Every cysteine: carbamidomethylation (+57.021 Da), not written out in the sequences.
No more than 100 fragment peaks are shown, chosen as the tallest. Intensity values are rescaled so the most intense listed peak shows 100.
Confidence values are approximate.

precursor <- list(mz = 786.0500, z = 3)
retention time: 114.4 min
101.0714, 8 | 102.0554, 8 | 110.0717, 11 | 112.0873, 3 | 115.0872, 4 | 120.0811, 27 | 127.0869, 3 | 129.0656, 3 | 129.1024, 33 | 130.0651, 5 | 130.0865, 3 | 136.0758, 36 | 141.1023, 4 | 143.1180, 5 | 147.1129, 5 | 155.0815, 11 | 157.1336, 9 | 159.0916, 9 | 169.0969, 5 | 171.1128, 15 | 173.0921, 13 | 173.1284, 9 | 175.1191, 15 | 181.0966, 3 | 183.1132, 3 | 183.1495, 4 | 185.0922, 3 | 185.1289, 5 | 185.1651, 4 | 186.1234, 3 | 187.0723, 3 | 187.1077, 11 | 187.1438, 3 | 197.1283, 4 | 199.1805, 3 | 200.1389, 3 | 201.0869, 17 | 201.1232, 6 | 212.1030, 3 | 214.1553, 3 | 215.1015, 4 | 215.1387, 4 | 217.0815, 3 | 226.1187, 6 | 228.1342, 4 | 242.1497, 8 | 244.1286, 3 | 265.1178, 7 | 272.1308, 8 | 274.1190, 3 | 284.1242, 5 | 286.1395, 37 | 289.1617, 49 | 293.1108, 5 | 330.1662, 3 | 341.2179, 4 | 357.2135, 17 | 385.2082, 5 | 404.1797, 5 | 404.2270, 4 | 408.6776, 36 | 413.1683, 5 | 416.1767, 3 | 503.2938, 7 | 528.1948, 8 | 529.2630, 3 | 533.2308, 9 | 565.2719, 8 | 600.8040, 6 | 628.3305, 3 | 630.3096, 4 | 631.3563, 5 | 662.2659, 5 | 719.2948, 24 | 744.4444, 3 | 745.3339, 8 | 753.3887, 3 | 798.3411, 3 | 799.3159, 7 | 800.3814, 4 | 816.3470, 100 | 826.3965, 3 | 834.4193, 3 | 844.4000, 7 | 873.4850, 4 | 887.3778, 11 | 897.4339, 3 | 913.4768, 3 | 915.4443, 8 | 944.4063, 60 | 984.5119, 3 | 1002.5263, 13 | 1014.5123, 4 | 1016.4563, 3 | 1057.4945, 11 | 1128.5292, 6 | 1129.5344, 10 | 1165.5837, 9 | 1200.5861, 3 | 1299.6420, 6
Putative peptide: LGDVN[Deamidated]GDKLTDVAIGAPGEEDNR
Assignment confidence: 0.99
Not ruled out: nothing close
Mods: deamidation on N5; Theoretical neutral mass: 2355.1190 Da; Precursor mass error: +3.9 ppm; Matched intensity: 62%; Backbone bonds with an ion: 15 of 22; Protein match: Integrin alpha-M (ITGAM, P11215); Position in protein: 527-549; Observed mass: 2355.128 Da
Labelled peaks:
mz,ion
101.0714,GA-28 internal
102.0554,imm E
112.0873,imm R-17
127.0869,PG-28 internal
129.0656,GA internal
141.1023,AP-28 internal
143.1180,a2
155.0815,PG internal
157.1336,AI-28 internal
169.0969,AP internal
171.1128,b2
175.1191,y1
185.1289,AI internal
187.0723,GE internal
187.1077,DV-28 internal
187.1438,LT-28 internal
197.1283,LT-18 internal
215.1015,DV internal
215.1387,LT internal
217.0815,TD internal
226.1187,GAP internal
242.1497,AIG internal
244.1286,DK internal
284.1242,PGE internal
286.1395,b3
289.1617,y2
330.1662,LTD internal
341.2179,VAIG internal
357.2135,a4
385.2082,b4
408.6776,y7^2
413.1683,PGEE internal
416.1767,N[Deamidated]GDK internal
528.1948,PGEED internal
533.2308,y4
565.2719,b11^2
719.2948,y6
798.3411,y7-18
799.3159,y7-17
800.3814,b8
816.3470,y7
834.4193,y16-17^2
887.3778,y8
944.4063,y9
1014.5123,b10
1057.4945,y10
1128.5292,y11
1129.5344,b11
1299.6420,b13
Further peaks fit a co-eluting peptide: AEAESWYQTKYEELQVTAGR (3+, m/z 787.04): b2 201.0869, y4 404.2270, y5 503.2938, y6 631.3563, y9 1002.5263, y10 1165.5837

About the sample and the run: Sample source (organism): Homo sapiens. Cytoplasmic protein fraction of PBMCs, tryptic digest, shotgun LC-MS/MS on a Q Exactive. Sample conditions: material: peripheral blood mononuclear cells; treatment: inflammatory stimulation plus dexamethasone; extract: cytoplasmic proteins. Which fragmentation method? HCD.